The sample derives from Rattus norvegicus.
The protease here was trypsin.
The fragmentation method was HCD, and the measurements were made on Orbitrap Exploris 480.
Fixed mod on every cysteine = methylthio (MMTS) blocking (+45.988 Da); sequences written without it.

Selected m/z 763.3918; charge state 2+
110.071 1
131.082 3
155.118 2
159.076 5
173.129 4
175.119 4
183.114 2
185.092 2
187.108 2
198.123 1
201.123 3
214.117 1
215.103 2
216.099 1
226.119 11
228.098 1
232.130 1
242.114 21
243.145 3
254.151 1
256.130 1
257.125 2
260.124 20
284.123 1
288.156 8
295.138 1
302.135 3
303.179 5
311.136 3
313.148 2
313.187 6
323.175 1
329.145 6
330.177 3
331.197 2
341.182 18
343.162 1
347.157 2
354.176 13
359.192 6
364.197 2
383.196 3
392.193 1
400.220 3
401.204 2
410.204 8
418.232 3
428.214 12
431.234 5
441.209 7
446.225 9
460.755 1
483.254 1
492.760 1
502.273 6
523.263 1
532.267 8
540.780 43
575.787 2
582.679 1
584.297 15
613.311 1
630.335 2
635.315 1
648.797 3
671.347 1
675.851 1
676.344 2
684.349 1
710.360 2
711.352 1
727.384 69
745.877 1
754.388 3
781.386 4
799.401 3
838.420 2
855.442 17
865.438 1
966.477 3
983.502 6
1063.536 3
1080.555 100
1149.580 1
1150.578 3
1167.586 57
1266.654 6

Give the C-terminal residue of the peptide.
R, that is, arginine.

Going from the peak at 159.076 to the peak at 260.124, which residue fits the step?
gap=101.048; residue=threonine (T); residue mass=101.048

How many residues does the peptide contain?
The peptide is 14 residues long.

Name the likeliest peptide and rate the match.
SATVSPQQPQAQQR (0.99)

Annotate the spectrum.
y9 1080.555
y6 727.384
y10 1167.586
y9++ 540.780
b3-H2O 242.114
b3 260.124
b4-H2O 341.182
y7 855.442
y10++ 584.297
internal PQQ 354.176
b5-H2O 428.214
internal PQ 226.119
b5 446.225
internal TVS 288.156
y9-NH3++ 532.267
internal SPQQ 441.209
b4 359.192
y11 1266.654
y8 983.502
y4 502.273
b2 159.076
y2 303.179
y3 431.234
y1 175.119
internal TV-CO 173.129
b8-H2O 781.386
internal TV 201.123
y8-NH3 966.477
precursor-H2O++ 754.388
y9-NH3 1063.536
b8 799.401
a5 418.232
a2 131.082
y6-NH3 710.360
internal VS 187.108
y10-NH3++ 575.787
a4 331.197
y7-NH3 838.420
y5 630.335
internal SPQ 313.148
internal TV-H2O 183.114
internal QQ 257.125
internal SP 185.092
y5-NH3 613.311
y12++ 684.349
a3 232.130
internal PQ-CO 198.123
internal SPQ-H2O 295.138
y10-H2O 1149.580

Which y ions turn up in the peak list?
y1, y2, y3, y4, y5, y6, y7, y8, y9, y10, y11 and y12.

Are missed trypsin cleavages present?
No missed sites.

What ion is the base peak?
Assignment for m/z 1080.555: y9, i.e. the last 9 residues (PQQPQAQQR), charge 1+.

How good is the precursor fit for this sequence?
The m/z should be 763.3895 in theory, so the error is +3.0 ppm.